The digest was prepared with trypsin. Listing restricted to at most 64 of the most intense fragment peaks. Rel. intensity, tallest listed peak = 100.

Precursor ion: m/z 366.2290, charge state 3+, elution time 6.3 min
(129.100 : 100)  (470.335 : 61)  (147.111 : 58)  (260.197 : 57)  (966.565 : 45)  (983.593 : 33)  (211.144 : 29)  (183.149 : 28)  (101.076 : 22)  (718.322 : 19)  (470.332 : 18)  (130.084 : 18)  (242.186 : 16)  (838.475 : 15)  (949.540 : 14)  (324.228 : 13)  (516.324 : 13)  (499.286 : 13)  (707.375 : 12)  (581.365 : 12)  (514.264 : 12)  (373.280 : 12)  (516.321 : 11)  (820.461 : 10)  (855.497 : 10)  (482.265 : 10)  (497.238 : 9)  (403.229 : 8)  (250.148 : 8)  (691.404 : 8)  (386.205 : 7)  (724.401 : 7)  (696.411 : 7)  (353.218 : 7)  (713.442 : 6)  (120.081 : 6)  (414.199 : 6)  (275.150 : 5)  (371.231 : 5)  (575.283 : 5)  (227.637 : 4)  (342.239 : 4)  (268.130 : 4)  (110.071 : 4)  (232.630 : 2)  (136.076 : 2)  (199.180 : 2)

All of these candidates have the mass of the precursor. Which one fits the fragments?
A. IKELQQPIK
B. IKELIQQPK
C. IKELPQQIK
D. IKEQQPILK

Chosen: D (IKEQQPILK). The counts of b and y ions that match are 6 for A, 5 for B, 8 for C and 11 for D.

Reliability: almost certain
Matched peaks: [(470.335, "y4"), (147.111, "y1"), (260.197, "y2"), (966.565, "y8-NH3"), (983.593, "y8"), (211.144, "int(PI)"), (183.149, "int(PI-CO)"), (130.084, "y1-NH3"), (242.186, "b2"), (838.475, "y7-NH3"), (324.228, "int(PIL)"), (499.286, "b4"), (707.375, "b6-NH3"), (581.365, "y5-NH3"), (514.264, "int(KEQQ)"), (373.280, "y3"), (820.461, "b7-NH3"), (855.497, "y7"), (482.265, "b4-NH3"), (250.148, "b4^2+"), (386.205, "int(KEQ)"), (724.401, "b6"), (353.218, "b3-H2O"), (371.231, "b3")]